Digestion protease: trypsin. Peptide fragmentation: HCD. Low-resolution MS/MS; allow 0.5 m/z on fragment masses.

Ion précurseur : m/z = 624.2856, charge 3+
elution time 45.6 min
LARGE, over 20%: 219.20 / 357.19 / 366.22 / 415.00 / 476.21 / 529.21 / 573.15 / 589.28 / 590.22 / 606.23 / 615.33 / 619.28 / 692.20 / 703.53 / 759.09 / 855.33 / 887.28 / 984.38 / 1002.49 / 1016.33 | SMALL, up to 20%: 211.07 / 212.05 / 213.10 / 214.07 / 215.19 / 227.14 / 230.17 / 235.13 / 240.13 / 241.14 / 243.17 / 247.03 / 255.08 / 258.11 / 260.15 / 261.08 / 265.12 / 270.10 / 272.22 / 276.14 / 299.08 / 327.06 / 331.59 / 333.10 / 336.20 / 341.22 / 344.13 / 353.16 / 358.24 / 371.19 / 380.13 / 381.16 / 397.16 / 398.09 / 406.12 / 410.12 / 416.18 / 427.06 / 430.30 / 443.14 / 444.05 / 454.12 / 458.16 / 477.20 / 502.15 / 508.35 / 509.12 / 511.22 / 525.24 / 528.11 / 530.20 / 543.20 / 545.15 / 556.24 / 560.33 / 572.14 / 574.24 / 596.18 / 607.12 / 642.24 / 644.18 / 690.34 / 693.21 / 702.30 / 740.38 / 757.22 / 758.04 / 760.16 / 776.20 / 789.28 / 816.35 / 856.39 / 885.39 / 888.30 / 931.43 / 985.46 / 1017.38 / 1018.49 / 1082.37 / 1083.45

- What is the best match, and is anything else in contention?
  * DRWDWQEYYGDPLK (99%)

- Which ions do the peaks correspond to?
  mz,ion
260.15,y_2
357.19,y_3
529.21,y_5
692.20,y_6
855.33,y_7
984.38,y_8
458.16,b_3
573.15,b_4
887.28,b_6
1016.33,b_7
511.22,y_5-H2O
358.24,y_3 isotope
530.20,y_5 isotope
574.24,b_4 isotope
693.21,y_6 isotope
856.39,y_7 isotope
888.30,b_6 isotope
985.46,y_8 isotope
1017.38,b_7 isotope